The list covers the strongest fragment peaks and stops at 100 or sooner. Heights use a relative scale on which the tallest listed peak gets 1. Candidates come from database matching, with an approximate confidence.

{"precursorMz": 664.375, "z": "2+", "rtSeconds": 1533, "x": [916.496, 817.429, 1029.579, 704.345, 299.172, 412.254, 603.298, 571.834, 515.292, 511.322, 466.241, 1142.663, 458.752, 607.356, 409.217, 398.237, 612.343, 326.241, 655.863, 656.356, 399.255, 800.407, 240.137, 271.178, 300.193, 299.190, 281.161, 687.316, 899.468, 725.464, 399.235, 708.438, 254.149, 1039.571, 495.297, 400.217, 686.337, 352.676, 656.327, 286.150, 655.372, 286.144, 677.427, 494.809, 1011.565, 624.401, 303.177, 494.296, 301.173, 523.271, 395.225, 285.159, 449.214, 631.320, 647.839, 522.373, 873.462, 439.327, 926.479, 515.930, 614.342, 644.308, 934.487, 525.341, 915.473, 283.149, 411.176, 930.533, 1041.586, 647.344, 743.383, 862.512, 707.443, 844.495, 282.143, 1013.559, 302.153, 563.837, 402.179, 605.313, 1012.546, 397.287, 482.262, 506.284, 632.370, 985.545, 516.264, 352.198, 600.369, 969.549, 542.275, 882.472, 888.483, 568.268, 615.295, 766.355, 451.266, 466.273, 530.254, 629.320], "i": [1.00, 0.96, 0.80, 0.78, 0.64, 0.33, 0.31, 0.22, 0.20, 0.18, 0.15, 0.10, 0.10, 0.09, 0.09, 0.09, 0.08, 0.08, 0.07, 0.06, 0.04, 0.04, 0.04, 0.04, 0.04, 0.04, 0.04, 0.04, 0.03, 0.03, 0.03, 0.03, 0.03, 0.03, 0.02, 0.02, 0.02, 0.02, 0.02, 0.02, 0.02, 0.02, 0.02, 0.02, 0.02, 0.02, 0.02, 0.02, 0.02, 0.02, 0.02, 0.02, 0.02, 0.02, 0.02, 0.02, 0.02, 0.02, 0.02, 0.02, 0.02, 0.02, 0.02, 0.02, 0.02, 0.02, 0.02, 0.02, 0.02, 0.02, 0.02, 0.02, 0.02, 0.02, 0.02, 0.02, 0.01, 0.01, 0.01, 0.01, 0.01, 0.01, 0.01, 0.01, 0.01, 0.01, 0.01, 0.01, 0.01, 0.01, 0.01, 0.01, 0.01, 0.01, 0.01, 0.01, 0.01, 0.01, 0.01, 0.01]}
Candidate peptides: {"NAIIVITHYQR": "99%"}
Mods: none
Elemental formula: C60H98N18O16
Intensity explained: 84%
From protein: ATP-dependent transporter SufC (sufC, A0A1G5BKR8)
Protein positions: 196-206
Order taken from the database: Q10-R11
Fragment assignments: y2 +QR = 303.18, y3 +Y = 466.24, y4 +H = 603.30, y5 +T = 704.35, y5++ = 352.68, y6 +I = 817.43, y6++ = 409.22, y7 +V = 916.50, y7++ = 458.75, y8 +I = 1029.58, y8++ = 515.29, y9 +I = 1142.66, y9++ = 571.83, y10++ +A = 607.36, b3 +NAI = 299.17, b4 +I = 412.25, b5 +V = 511.32, b6 +I = 624.40, b8 +TH = 862.51, y2-NH3 = 286.15, y3-NH3 = 449.21, y5-H2O = 686.34, y5-NH3 = 687.32, y6-NH3 = 800.41, y6-H2O++ = 400.22, y7-NH3 = 899.47, y8-H2O = 1011.57, y8-NH3 = 1012.55, y8-H2O++ = 506.28, b3-H2O = 281.16, b3-NH3 = 282.14, b4-NH3 = 395.23, b5-NH3 = 494.30, b7-H2O = 707.44, b8-H2O = 844.50, a3 = 271.18, parent-H2O++ = 655.37, parent-NH3++ = 655.86, int. IIV = 326.24, int. ITH = 352.20, int. IIVI = 439.33, int. VITH = 451.27

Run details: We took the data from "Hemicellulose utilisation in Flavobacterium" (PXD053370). The sample was prepared from Flavobacterium sp. F52. Sample details: strain: DSM2064 (UW101); material: whole cells; medium: minimal A medium with glucose. The proteins had been digested by trypsin. The mass spectrometer used for acquisition was Orbitrap Fusion.